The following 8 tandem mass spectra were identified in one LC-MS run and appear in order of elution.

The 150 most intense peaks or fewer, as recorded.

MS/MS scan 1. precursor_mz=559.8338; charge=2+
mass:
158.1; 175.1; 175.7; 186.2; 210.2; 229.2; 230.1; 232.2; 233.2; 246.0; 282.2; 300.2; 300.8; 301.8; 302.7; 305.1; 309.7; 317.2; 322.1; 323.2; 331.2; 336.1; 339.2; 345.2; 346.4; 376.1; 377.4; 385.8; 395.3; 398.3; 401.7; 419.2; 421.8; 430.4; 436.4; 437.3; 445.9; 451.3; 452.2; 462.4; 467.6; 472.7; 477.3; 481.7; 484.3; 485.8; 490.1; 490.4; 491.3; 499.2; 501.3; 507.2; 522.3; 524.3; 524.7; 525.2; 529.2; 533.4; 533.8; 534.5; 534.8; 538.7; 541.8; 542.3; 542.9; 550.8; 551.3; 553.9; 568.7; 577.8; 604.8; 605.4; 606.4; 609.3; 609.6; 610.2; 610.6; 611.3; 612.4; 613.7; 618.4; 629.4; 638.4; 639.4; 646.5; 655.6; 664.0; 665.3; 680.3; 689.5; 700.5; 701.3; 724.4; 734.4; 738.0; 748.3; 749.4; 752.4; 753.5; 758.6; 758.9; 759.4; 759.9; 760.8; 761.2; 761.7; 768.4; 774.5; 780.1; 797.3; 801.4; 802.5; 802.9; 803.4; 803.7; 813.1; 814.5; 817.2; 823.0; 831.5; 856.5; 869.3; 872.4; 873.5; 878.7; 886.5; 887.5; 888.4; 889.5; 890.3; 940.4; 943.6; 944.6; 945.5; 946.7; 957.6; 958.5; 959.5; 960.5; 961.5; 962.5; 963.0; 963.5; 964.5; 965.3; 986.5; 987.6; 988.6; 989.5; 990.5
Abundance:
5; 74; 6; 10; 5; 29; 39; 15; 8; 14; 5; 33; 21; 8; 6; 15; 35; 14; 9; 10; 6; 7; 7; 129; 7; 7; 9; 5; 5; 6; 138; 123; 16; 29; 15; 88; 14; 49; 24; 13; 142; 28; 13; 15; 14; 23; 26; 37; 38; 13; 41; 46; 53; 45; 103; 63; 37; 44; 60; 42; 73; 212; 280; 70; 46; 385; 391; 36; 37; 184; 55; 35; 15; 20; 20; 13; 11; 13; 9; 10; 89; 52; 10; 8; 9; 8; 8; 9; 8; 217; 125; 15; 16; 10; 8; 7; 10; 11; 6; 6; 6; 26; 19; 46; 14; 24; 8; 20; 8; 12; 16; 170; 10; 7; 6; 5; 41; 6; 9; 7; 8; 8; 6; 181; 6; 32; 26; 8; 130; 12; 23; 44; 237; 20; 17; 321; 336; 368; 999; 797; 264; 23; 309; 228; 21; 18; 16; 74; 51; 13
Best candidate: [+304.2071]-NAQALAAR (90%)
Molecular formula: C41[13C]7H84N14[15N]2O14 | Precursor neutral mass: 1117.653 Da
Marked peaks:
175.1	y1
430.4	y4
501.3	y5
629.4	y6
700.5	y7
419.2	b1
490.4	b2
618.4	b3
689.5	b4
802.5	b5
873.5	b6
944.6	b7
229.2	y2-NH3
300.2	y3-NH3
550.8	precursor-H2O++
701.3	y7 13C
945.5	b7 13C

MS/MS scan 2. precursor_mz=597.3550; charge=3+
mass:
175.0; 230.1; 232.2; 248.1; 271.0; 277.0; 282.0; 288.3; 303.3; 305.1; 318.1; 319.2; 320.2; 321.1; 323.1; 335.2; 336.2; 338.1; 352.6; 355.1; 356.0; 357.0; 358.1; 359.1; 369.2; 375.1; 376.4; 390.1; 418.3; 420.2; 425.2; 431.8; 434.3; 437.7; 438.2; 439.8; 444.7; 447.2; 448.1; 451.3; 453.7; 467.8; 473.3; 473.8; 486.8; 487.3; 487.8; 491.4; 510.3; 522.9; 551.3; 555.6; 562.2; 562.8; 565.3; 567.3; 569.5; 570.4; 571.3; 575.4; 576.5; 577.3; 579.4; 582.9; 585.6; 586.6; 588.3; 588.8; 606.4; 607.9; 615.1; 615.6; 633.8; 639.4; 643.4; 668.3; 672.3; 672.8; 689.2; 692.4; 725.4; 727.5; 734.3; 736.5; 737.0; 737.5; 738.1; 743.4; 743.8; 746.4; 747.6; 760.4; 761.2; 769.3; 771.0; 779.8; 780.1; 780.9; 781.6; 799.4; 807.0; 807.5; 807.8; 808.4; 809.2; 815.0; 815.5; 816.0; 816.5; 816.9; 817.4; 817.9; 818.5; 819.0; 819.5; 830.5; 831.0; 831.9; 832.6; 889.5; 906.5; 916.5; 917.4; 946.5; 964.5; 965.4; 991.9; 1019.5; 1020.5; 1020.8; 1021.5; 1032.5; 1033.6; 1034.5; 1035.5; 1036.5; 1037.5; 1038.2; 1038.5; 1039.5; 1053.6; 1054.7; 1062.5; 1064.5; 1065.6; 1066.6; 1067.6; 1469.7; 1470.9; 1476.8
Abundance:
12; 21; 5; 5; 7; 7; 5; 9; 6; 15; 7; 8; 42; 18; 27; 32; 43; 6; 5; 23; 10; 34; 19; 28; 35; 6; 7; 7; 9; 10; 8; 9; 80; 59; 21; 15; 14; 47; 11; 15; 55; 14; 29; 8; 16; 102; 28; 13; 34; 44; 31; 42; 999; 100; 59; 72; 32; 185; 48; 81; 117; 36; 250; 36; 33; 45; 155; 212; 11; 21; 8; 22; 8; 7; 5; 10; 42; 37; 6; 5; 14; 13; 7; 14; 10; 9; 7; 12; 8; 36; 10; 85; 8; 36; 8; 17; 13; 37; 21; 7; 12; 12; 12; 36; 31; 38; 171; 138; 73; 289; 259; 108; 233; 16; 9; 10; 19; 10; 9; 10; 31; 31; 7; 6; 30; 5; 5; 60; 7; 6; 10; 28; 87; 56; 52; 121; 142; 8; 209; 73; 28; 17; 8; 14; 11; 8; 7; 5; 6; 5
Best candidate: [+304.2071]-K[+304.2071]HVAGIEGASGR (90%)
Molecular formula: C65[13C]14H134N20[15N]4O22 | Precursor neutral mass: 1789.043 Da
Marked peaks:
447.2	y5
576.5	y6
746.4	y8
817.4	y9
916.5	y10
1053.6	y11
369.2	b1++
487.3	b3++
522.9	b4++
551.3	b5++
607.9	b6++
808.4	b11++
1036.5	y11-NH3
448.1	y5 13C
747.6	y8 13C
917.4	y10 13C
1054.7	y11 13C

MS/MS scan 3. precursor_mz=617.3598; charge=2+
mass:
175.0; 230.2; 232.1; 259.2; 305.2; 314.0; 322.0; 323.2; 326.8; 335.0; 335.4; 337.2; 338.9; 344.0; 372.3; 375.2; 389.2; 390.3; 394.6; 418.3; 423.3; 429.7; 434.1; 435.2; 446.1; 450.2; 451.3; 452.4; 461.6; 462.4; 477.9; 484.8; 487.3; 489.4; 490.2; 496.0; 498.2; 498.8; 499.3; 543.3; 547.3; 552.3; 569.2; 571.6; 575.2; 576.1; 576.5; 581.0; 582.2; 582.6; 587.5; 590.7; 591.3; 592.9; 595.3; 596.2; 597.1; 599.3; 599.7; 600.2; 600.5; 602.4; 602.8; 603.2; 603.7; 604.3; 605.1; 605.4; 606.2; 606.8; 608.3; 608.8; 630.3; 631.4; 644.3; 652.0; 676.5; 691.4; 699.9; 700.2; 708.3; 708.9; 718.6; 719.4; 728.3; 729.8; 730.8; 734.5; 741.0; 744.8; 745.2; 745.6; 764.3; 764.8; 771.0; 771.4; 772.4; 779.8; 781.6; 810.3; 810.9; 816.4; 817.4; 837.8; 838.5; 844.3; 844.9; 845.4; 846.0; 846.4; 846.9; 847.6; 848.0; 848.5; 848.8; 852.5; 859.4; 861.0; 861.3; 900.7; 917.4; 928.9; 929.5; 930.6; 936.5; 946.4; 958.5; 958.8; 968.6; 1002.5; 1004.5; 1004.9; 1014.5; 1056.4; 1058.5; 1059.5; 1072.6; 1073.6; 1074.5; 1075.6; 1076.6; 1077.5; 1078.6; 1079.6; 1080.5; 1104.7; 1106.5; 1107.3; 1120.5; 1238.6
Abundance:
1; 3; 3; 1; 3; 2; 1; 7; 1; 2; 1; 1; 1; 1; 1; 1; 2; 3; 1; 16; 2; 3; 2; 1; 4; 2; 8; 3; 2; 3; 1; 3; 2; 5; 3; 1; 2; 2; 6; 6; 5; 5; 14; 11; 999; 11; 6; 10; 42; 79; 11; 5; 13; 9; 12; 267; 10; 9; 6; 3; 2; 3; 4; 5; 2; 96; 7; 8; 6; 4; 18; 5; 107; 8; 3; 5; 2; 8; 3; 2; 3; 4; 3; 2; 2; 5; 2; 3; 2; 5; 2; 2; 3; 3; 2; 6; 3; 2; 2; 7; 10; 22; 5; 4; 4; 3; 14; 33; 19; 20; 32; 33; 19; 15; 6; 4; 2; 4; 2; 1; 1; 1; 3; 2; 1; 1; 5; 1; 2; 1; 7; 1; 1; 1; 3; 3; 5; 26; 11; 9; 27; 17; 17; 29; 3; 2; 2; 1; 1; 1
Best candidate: [+304.2071]-LADSPGLTR (90%)
Molecular formula: C47[13C]7H93N13[15N]2O17 | Precursor neutral mass: 1232.705 Da
Marked peaks:
630.3	y6
816.4	y8
604.3	b3
845.4	b6
631.4	y6 13C
817.4	y8 13C

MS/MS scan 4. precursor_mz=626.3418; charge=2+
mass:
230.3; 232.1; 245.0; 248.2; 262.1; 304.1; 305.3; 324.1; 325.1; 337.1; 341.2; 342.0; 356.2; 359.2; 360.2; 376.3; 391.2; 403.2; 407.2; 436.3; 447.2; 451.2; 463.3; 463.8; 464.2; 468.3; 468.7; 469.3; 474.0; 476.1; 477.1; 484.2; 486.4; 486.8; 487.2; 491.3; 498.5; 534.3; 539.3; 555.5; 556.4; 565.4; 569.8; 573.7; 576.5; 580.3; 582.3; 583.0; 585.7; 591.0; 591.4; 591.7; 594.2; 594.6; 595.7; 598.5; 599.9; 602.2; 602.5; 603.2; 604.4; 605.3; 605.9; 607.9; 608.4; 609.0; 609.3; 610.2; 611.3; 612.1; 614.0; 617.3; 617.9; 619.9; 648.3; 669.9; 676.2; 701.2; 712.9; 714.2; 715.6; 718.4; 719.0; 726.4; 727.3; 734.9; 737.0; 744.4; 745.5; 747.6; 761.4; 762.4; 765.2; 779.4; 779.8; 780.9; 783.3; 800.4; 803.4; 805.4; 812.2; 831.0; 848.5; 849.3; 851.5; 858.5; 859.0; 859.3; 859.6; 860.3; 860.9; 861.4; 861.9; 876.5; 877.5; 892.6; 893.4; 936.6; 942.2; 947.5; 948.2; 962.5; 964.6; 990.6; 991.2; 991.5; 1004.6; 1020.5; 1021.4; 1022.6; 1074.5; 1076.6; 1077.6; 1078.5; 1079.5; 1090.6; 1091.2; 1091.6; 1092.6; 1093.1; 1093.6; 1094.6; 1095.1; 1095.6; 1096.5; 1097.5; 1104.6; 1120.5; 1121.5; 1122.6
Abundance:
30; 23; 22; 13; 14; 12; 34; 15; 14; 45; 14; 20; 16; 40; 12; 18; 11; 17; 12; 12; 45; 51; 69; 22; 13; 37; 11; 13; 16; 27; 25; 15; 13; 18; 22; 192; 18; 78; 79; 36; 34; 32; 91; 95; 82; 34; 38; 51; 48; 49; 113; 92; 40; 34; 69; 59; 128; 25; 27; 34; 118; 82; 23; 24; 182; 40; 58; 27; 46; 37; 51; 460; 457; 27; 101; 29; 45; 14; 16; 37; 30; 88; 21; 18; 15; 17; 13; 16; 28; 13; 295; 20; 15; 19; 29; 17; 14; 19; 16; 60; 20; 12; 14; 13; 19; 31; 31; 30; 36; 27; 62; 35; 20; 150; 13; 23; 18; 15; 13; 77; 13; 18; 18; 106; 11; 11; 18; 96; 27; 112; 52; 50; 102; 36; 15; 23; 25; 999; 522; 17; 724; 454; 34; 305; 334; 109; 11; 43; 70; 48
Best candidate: [+304.2071]-WLNSANSR (99%)
Molecular formula: C48[13C]7H87N15[15N]2O16 | Precursor neutral mass: 1250.669 Da
Marked peaks:
447.2	y4
534.3	y5
648.3	y6
761.4	y7
491.3	b1
604.4	b2
718.4	b3
805.4	b4
876.5	b5
990.6	b6
1077.6	b7
359.2	y3-NH3
858.5	b5-H2O
463.3	a1
576.5	a2
617.3	precursor-H2O++
360.2	y3-NH3 13C
762.4	y7 13C
877.5	b5 13C
1078.5	b7 13C

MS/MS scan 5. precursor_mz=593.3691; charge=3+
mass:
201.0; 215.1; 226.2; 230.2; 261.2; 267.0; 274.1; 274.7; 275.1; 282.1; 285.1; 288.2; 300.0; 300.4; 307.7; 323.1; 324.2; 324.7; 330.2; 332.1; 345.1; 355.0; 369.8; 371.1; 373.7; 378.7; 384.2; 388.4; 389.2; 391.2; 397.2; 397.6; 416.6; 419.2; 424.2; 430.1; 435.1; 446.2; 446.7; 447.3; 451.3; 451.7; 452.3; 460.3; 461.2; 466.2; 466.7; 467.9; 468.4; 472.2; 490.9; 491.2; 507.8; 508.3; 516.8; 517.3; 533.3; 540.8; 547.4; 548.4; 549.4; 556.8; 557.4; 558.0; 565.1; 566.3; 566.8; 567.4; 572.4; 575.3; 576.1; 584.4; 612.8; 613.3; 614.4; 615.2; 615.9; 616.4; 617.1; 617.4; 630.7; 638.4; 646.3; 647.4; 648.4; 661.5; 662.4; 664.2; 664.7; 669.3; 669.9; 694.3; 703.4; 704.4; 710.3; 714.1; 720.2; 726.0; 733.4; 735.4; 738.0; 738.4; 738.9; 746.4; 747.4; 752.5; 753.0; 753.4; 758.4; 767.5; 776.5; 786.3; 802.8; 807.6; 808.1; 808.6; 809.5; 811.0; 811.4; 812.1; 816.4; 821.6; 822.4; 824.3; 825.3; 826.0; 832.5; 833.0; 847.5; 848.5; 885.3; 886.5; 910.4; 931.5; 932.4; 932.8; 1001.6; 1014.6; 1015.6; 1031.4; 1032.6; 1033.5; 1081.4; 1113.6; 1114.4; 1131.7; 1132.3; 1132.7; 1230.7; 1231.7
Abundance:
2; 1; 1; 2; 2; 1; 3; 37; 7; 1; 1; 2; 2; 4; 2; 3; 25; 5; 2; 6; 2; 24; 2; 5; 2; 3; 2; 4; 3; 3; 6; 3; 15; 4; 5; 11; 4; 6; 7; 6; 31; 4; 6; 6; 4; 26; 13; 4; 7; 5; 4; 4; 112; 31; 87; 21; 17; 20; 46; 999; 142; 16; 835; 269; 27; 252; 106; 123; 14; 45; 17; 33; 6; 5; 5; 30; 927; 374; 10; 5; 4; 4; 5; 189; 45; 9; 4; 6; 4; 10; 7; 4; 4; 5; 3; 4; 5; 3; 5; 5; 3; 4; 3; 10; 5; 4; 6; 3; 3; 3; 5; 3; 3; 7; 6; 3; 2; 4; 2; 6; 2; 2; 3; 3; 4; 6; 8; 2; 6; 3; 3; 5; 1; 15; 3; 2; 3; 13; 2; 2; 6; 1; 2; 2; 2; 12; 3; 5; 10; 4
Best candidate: [+304.2071]-EAIDVVTVVPK[+304.2071] (90%)
Molecular formula: C69[13C]14H142N14[15N]4O23 | Precursor neutral mass: 1777.085 Da
Marked peaks:
451.3	y1
548.4	y2
274.7	y2++
647.4	y3
324.2	y3++
466.2	b6++
516.8	b7++
566.3	b8++
615.9	b9++
507.8	b7-H2O++
557.4	b8-H2O++
549.4	y2 13C
648.4	y3 13C

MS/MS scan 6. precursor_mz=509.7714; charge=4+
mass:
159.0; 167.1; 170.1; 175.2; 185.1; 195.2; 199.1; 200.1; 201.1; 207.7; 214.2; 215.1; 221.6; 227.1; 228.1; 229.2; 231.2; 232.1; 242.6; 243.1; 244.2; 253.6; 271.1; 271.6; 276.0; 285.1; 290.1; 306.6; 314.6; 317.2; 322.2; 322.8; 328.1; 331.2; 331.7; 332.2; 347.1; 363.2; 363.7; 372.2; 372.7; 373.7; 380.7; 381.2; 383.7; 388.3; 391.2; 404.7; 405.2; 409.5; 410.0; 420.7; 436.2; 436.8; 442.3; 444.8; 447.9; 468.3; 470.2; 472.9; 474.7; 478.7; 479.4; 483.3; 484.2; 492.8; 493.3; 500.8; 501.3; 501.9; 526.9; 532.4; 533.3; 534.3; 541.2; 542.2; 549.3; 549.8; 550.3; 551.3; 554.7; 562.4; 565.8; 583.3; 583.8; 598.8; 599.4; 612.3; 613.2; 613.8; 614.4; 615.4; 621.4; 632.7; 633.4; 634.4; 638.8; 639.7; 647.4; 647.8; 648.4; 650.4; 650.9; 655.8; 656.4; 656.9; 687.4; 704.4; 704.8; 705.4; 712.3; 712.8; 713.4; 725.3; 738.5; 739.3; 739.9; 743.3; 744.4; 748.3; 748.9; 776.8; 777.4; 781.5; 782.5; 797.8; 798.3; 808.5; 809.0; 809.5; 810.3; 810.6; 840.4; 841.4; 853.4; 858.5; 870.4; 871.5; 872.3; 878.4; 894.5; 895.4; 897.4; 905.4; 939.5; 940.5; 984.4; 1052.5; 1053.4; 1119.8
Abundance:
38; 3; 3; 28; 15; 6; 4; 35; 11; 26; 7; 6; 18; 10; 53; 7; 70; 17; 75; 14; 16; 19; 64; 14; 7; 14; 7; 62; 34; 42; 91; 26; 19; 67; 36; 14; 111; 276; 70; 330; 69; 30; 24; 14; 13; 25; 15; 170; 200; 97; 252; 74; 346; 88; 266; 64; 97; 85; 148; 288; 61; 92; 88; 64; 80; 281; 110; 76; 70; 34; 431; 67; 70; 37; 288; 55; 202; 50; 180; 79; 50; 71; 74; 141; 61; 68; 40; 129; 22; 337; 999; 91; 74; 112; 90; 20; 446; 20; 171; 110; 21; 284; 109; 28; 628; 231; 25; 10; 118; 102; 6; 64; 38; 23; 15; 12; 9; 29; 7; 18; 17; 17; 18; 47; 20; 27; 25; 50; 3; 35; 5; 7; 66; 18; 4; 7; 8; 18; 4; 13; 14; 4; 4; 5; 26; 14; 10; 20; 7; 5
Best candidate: [+304.2071]-HWDQILVDLAGHGDR (99%)
Molecular formula: C84[13C]7H139N25[15N]2O26 | Precursor neutral mass: 2035.056 Da
Marked peaks:
175.2	y1
347.1	y3
484.2	y4
541.2	y5
612.3	y6
363.2	y7++
840.4	y8
420.7	y8++
939.5	y9
470.2	y9++
526.9	y10++
704.8	y13++
442.3	b1
743.3	b3
372.2	b3++
436.2	b4++
492.8	b5++
549.3	b6++
598.8	b7++
656.4	b8++
583.3	y11++ or b13+++
647.4	y12++ or b8-H2O++
159.0	imm W
542.2	y5 13C
613.2	y6 13C
744.4	b3 13C
841.4	y8 13C
940.5	y9 13C

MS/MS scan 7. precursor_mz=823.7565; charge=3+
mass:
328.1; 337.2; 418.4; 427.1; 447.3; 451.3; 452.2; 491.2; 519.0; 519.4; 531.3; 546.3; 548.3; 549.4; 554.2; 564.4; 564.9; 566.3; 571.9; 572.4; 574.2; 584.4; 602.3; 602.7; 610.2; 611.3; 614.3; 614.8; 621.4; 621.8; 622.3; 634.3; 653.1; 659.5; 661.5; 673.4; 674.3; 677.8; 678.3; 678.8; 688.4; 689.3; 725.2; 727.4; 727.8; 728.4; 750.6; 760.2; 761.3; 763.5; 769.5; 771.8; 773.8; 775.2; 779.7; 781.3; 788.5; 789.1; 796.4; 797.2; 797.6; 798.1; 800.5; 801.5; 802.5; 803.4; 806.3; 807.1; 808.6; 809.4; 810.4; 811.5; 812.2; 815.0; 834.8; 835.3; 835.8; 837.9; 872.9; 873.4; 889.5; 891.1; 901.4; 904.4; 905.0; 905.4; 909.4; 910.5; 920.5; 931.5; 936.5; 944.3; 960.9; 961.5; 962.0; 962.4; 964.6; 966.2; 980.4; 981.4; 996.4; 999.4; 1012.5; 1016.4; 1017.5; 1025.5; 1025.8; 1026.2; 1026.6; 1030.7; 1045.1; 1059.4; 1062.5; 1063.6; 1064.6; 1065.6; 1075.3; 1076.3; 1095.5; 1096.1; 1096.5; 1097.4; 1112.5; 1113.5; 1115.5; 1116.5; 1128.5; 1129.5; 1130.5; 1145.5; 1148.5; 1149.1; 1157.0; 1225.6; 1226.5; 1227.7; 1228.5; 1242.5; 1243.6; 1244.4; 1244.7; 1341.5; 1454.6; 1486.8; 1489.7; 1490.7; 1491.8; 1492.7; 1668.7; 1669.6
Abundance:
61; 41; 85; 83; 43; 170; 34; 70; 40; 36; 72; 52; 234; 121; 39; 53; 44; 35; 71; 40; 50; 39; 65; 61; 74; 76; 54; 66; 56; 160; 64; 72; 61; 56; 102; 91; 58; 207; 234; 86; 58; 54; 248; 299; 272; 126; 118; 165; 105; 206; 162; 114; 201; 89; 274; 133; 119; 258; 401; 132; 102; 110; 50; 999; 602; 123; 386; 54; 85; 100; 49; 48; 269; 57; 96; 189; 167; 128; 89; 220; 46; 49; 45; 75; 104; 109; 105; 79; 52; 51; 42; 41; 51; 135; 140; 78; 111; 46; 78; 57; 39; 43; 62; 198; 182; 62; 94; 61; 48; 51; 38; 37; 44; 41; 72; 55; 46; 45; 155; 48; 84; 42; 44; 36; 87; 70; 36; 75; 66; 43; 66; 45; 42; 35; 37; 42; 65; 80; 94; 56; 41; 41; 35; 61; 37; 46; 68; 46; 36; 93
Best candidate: [+304.2071]-IIAAQPDDVFDALADYNGTR (99%)
Molecular formula: C103[13C]7H170N26[15N]2O36 | Precursor neutral mass: 2468.248 Da
Marked peaks:
447.3	y4
610.2	y5
725.2	y6
796.4	y7
909.4	y8
980.4	y9
1095.5	y10
548.3	y10++
1242.5	y11
621.8	y11++
1341.5	y12
1668.7	y15
835.3	y15++
418.4	b1
531.3	b2
673.4	b4
801.5	b5
1128.5	b8
1227.7	b9
1489.7	b11
781.3	b12++
837.9	b13++
873.4	b14++
797.2	y7 13C
802.5	b5 13C
910.5	y8 13C
981.4	y9 13C

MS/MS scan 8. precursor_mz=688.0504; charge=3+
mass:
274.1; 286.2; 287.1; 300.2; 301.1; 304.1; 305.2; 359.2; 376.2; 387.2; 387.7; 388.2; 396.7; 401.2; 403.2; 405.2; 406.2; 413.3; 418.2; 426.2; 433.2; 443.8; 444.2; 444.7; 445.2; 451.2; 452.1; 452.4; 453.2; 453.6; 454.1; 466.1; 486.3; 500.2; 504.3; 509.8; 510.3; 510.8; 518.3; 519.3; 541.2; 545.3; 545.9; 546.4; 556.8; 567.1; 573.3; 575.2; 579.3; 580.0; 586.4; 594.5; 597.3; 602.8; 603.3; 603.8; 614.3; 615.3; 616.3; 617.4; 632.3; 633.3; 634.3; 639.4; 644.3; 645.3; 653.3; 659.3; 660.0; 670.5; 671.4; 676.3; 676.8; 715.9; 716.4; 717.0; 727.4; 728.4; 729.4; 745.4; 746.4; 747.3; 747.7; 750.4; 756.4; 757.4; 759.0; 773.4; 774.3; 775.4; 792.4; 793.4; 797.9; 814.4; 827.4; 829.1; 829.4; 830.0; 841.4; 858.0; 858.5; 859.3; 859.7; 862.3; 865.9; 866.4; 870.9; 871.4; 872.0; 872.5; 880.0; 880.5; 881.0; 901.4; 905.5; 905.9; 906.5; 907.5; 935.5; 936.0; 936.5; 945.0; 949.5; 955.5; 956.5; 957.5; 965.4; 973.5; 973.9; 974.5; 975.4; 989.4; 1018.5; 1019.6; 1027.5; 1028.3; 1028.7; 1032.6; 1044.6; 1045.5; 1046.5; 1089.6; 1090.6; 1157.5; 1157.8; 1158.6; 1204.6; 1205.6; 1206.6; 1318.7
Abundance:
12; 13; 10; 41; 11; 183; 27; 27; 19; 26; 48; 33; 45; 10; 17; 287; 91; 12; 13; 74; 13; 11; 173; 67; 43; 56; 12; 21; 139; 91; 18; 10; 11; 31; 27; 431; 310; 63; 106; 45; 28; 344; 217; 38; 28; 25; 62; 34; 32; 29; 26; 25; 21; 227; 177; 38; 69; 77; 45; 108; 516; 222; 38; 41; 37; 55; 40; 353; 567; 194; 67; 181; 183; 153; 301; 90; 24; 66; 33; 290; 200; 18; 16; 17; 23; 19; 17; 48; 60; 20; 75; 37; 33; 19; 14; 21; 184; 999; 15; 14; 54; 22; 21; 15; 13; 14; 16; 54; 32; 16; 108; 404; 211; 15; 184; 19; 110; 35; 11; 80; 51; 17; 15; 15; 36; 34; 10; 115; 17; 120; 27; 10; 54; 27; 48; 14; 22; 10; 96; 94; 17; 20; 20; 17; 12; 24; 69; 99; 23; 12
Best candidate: [+304.2071]-QEETLLADILNLTER (99%)
Molecular formula: C83[13C]7H153N21[15N]2O31 | Precursor neutral mass: 2061.129 Da
Marked peaks:
304.1	y2
405.2	y3
518.3	y4
632.3	y5
745.4	y6
858.5	y7
973.5	y8
1044.6	y9
579.3	y10++
792.4	b4
905.5	b5
1018.5	b6
509.8	b6++
1089.6	b7
545.3	b7++
1204.6	b8
602.8	b8++
659.3	b9++
715.9	b10++
829.4	b12++
880.5	b13++
387.2	y3-H2O
500.2	y4-H2O
614.3	y5-H2O
615.3	y5-NH3
727.4	y6-H2O
728.4	y6-NH3
406.2	y3 13C
519.3	y4 13C
633.3	y5 13C
729.4	y6-NH3 13C
793.4	b4 13C
859.3	y7 13C
1019.6	b6 13C

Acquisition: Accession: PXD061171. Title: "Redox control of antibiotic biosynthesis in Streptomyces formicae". Source organism: Streptomyces formicae. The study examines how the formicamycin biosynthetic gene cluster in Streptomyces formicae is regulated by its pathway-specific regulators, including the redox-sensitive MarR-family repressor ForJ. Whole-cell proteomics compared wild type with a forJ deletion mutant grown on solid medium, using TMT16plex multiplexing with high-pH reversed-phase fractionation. Sample conditions: material: whole-cell biomass; medium: SFM agar; time: 5 days growth. enzyme=trypsin. Fragmentation by CID; spectra measured on Orbitrap Eclipse. The fragment scans are low resolution (about ±0.5 m/z).